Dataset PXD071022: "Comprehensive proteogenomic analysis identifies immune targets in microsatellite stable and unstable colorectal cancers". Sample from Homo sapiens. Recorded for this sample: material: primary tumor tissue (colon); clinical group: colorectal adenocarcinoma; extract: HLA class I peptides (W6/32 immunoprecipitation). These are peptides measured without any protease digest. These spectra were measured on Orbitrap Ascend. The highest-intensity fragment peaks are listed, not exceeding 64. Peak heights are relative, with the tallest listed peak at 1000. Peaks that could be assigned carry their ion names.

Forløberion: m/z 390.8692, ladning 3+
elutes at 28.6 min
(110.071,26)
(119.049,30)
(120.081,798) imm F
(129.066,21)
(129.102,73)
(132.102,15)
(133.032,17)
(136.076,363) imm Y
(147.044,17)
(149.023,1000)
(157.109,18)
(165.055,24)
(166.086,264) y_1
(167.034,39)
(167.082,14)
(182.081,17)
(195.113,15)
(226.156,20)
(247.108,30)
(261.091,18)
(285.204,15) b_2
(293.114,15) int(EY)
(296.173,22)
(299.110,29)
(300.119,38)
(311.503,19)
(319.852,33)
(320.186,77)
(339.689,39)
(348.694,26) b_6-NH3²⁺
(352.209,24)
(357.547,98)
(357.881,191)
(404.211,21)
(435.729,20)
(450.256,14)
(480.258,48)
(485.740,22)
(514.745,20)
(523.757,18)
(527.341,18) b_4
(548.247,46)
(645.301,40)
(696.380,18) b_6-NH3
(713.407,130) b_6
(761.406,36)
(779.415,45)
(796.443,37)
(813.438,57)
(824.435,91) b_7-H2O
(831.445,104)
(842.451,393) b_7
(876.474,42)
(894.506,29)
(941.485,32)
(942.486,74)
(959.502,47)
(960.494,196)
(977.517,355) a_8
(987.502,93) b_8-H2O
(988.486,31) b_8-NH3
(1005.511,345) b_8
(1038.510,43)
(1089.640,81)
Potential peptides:
#1 RKKNGEEYF, high
Modified residues: none
Elemental formula: C52H79N15O16
Matched intensity: 49%
Bond coverage: 5 of 8